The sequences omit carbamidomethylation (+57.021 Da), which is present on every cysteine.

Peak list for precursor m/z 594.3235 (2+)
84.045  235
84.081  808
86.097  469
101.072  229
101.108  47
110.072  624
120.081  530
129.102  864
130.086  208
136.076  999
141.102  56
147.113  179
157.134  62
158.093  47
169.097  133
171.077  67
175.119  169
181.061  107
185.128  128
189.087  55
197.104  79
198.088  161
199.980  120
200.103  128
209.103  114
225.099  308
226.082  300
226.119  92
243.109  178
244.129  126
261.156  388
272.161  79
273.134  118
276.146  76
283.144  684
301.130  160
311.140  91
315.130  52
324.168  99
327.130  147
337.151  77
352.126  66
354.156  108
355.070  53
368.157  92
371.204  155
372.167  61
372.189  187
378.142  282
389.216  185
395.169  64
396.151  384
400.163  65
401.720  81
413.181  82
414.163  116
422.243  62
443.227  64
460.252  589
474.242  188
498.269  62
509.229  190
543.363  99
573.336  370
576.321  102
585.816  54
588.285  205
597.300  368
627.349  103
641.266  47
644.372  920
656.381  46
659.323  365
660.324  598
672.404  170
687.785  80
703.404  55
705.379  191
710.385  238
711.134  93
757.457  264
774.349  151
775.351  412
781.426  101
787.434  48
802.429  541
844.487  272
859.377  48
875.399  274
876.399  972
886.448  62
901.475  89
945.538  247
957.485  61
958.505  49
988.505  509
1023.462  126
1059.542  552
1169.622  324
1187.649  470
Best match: QNTSIALAQNK (0.99)
Formula: C49H86N16O18 | Calculated monoisotopic mass: 1186.6306 Da | Explained intensity: 39% | Cleavages seen: 9 of 10 | Observed mass: 1186.632 Da | Order not fixed by the main ion series: Q1-N2
Fragment ions:
y_1: 147.113
y_2: 261.156
y_3: 389.216
y_4: 460.252
y_5: 573.336
y_6: 644.372
y_7: 757.457
y_8: 844.487
y_9: 945.538
b_2: 243.109
y_1-H2O: 129.102
y_1-NH3: 130.086
y_2-NH3: 244.129
y_3-H2O: 371.204
y_3-NH3: 372.189
y_4-NH3: 443.227
y_6-NH3: 627.349
b_2-H2O: 225.099
b_2-NH3: 226.082
b_3-NH3: 327.130
b_4-H2O: 413.181
b_4-NH3: 414.163
b_6-H2O: 597.300
b_7-H2O: 710.385
b_8-H2O: 781.426
a_1: 101.072
internal-SIA: 272.161
imm. Q-NH3: 84.045
imm. K-NH3: 84.081
imm. L/I: 86.097
imm. K: 101.108
Likely also present: YFTDANGNAGR (2+), giving y_1 175.119, b_2 311.140, y_5 474.242, y_6 588.285, y_7 659.323, y_8 774.349, y_9 875.399

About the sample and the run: Comparative genomics of bovine digital dermatitis treponemes, human treponemes and a bovine gastrointestinal treponeme, supported by shotgun proteomics of the sequenced strains grown in routine culture. Proteomes were used to confirm expression of genes unique to bovine strains, such as the phosphate utilisation cluster and the mannuronic acid sugar pathway. Sample conditions: organism: Treponema phagedenis; material: cell pellet. Proteolysis: trypsin. Instrument for these spectra: Q Exactive.